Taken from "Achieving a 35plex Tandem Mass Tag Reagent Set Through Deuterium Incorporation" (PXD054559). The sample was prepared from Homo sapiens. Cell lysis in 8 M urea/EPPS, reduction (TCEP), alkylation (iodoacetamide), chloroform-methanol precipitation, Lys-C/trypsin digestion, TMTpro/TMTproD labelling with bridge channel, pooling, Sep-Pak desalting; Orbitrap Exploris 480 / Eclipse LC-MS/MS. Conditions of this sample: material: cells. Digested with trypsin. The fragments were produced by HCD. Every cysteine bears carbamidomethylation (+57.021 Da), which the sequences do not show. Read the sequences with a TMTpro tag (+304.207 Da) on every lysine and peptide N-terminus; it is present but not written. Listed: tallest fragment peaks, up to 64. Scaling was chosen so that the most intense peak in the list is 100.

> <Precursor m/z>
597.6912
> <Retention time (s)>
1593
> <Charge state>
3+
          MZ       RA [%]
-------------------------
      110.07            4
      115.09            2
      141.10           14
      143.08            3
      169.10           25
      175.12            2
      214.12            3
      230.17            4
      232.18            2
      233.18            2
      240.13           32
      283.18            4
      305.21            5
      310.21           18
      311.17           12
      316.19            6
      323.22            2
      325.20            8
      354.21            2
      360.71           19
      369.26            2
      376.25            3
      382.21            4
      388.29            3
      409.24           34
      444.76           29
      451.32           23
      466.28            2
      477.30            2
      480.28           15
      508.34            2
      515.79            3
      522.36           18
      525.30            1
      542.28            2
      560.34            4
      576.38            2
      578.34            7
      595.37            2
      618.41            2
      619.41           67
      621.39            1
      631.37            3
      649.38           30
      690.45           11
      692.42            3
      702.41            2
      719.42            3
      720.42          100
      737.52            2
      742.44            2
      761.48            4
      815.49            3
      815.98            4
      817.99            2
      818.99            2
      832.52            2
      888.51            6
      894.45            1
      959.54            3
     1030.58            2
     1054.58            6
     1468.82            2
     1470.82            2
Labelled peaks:
internal AA-CO 115.09
internal AP-CO 141.10
internal AA 143.08
internal AP 169.10
internal AAA 214.12
internal AAP 240.13
tag ion 305.21
y(3)^2 310.21
internal AAPA 311.17
b(1) 376.25
internal PAAAA 382.21
y(1) 451.32
b(2) 477.30
y(2) 522.36
b(3)-H2O 560.34
b(3) 578.34
y(3) 619.41
a(4) 621.39
b(4)-H2O 631.37
b(4) 649.38
y(4) 690.45
a(5) 692.42
b(5)-H2O 702.41
b(5) 720.42
y(5) 761.48
y(6)-NH3 815.49
y(6) 832.52
b(7) 888.51
b(8) 959.54
b(9) 1030.58
Proposed peptide: ATTAAPAAAAAPAK (confident)
Elemental formula: C67[13C]14H137N17[15N]4O23 | Calculated mass: 1790.0547 Da | Mass error: -1.6 ppm | Matched intensity: 70% | Bond coverage: 12 of 13 | From protein: Large ribosomal subunit protein uL10 (RPLP0, P05388) | Protein's organism: Homo sapiens | Observed mass: 1790.052 Da